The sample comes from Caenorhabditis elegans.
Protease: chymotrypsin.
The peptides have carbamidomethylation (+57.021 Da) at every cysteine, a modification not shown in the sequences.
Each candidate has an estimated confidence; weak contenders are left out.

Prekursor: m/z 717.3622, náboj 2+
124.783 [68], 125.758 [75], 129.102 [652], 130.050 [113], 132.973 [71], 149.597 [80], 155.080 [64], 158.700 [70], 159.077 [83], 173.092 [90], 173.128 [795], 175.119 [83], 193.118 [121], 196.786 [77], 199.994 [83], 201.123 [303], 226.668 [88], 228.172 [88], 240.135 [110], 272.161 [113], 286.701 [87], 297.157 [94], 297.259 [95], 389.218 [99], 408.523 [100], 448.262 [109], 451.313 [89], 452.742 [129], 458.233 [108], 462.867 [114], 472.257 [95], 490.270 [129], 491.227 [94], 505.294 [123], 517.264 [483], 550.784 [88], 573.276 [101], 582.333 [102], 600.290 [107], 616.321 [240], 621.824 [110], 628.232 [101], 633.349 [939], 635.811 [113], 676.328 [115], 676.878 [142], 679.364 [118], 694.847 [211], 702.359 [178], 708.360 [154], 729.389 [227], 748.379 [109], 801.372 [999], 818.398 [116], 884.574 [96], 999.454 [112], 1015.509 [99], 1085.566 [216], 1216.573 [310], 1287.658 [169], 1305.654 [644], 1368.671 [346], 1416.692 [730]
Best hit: SIAEERDKRMAQ, 0.99
PTMs: none
Formula: C57H100N20O21S
Calculated monoisotopic mass: 1432.7093 Da
Intensity explained: 45%
Bond coverage: 8 of 11
Source protein: Small ribosomal subunit protein eS4 (rps-4, Q9N3X2)
Neutral mass: 1432.710 Da
Order taken from the database: S1-I2, K8-R9, M10-A11
Peak labels:
- y1-17, 130.050
- a2, 173.128
- b2, 201.123
- b3, 272.161
- y7(2+), 452.742
- y8(2+), 517.264
- y9-17(2+), 573.276
- b10-17(2+), 600.290
- y5-17, 616.321
- y5, 633.349
- b11-17(2+), 635.811
- parent-18(2+), 708.360
- y6, 748.379
- b7, 801.372
- y8-18, 1015.509
- b9, 1085.566
- y10-17, 1216.573
- b11, 1287.658